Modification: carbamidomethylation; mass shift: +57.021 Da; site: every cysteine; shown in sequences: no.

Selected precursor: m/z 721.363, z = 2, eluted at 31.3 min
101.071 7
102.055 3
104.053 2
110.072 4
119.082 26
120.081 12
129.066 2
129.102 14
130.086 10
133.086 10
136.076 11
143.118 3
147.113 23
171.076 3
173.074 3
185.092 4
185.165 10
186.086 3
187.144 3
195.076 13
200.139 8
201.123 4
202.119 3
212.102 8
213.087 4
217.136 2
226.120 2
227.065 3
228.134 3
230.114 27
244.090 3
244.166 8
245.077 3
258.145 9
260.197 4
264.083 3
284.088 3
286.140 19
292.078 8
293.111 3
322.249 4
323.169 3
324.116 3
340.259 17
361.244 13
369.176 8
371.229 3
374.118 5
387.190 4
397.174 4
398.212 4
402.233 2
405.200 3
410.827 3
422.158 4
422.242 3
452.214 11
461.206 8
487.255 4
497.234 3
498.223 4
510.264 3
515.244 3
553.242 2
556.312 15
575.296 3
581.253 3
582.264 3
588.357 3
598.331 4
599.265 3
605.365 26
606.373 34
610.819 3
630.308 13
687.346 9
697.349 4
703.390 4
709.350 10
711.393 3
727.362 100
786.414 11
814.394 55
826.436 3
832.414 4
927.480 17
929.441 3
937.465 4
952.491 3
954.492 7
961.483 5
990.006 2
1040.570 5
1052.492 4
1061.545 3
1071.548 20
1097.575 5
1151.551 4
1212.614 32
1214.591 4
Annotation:
mz,ion
147.113,y1
405.200,y3
630.308,y5
727.362,y6
814.394,y7
927.480,y8
1040.570,y9
1097.575,y10
1212.614,y11
230.114,b2
515.244,b5
129.102,y1-H2O
130.086,y1-NH3
258.145,y2-H2O
387.190,y3-H2O
709.350,y6-H2O
212.102,b2-H2O
213.087,b2-NH3
497.234,b5-H2O
498.223,b5-NH3
697.349,b7-H2O
202.119,a2
487.255,a5
185.092,int(SP)
201.123,int(LS)
226.120,int(PQ)
286.140,int(N[Deamidated]GL)
323.169,int(PPQ)
371.229,int(GLLS)
452.214,int(PPQE)
101.071,imm Q
102.055,imm E
Possible identities:
#1 TQN[Deamidated]GLLSPPQEEK (secure, 99%)
Modified residues: deamidation on N3 | Elemental formula: C61H100N16O24 | Protein: Adenylate cyclase type 9 (ADCY9, O60503) | Species: Homo sapiens | Measured neutral mass: 1440.711 Da | Residues the ladder does not order: T1-Q2, P9-Q10

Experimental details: The sample comes from Homo sapiens. Sample details: method: Q Exactive, LC-MS/MS. Protease: trypsin. Dissociation method: HCD.